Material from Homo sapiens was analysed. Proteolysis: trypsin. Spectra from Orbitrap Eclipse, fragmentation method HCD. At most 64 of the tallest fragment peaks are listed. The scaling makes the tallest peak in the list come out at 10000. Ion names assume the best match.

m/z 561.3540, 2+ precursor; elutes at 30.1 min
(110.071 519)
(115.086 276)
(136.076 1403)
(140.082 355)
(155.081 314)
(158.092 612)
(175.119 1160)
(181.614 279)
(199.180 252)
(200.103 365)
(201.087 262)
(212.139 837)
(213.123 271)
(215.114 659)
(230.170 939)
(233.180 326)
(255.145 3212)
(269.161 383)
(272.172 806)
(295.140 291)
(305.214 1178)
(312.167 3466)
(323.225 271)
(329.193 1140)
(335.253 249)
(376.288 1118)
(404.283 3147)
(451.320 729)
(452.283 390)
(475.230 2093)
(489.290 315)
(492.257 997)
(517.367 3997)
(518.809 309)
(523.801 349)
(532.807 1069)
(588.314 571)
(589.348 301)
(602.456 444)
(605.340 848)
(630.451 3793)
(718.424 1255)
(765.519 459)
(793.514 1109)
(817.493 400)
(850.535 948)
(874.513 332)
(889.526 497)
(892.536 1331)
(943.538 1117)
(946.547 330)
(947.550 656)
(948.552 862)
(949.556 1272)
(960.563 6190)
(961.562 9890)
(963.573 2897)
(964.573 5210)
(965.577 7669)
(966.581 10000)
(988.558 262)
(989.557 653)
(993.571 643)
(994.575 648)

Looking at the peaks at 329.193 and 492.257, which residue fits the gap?
Gap 163.064: tyrosine (Y), residue mass 163.063.

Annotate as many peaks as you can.
* 175.12 = y1 +R
* 272.17 = y2 +P
* 329.19 = y3 +G
* 492.26 = y4 +Y
* 605.34 = y5 +L
* 718.42 = y6 +L
* 404.28 = b1 +[TMTpro]-V
* 517.37 = b2 +L
* 630.45 = b3 +L
* 793.51 = b4 +Y
* 850.54 = b5 +G
* 158.09 = y1-NH3
* 255.15 = y2-NH3
* 312.17 = y3-NH3
* 475.23 = y4-NH3
* 588.31 = y5-NH3
* 376.29 = a1
* 602.46 = a3
* 765.52 = a4
* 136.08 = immonium Y
* 305.21 = intact tag

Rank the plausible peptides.
1. [TMTpro]-VLLYGPR | confident, 99%

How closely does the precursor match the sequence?
The error is +0.5 ppm relative to the theoretical m/z of 561.3537.